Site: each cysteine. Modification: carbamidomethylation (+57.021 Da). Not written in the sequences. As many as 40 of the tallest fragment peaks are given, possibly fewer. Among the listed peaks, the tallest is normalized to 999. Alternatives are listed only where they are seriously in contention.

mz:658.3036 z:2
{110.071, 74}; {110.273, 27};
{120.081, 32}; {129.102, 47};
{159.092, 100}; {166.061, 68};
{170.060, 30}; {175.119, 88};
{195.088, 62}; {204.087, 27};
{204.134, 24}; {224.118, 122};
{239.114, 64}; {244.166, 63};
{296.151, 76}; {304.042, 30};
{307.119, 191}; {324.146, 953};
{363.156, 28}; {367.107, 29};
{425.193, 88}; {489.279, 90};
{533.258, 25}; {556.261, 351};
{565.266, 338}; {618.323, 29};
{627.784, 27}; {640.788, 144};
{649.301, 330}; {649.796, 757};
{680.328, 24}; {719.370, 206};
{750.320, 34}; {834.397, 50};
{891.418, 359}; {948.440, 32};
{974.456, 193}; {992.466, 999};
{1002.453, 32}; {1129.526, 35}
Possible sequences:
  WHTGDTESQVR | secure, 99%
Mods: none
Molecular formula: C55H82N18O20
Precursor mass error: -2.0 ppm
Intensity explained: 83%
Backbone bonds with an ion: 8 of 10
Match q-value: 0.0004
Protein: Cartilage oligomeric matrix protein (COMP, P49747)
Location: 655-665
Observed mass: 1314.593 Da
Specificity: one end was not made by the enzyme
Residues whose order the peaks leave open: S8-V10
Annotation: 992.466 y9; 324.146 b2; 649.796 p-NH3^2; 891.418 y8; 556.261 y10-H2O^2; 565.266 y10^2; 649.301 p-H2O^2; 719.370 y6; 974.456 y9-H2O; 159.092 immonium W; 489.279 y4; 175.119 y1; 425.193 b3; 296.151 a2; 110.071 immonium H; 239.114 int HT; 834.397 y7; 1129.526 y10; 618.323 y5

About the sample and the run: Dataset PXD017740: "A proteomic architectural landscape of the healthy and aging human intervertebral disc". Source species: Homo sapiens. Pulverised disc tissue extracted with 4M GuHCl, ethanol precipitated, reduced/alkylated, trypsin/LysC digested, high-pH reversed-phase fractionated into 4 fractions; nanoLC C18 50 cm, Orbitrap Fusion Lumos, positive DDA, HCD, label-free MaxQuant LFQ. Recorded for this sample: material: intervertebral disc; extract: 4M guanidine hydrochloride extract, tryptic peptides; fraction: high pH reversed-phase fraction 2. Proteins were subjected to digestion with trypsin. For these measurements the instrument was Orbitrap Fusion Lumos and fragmentation was done by HCD.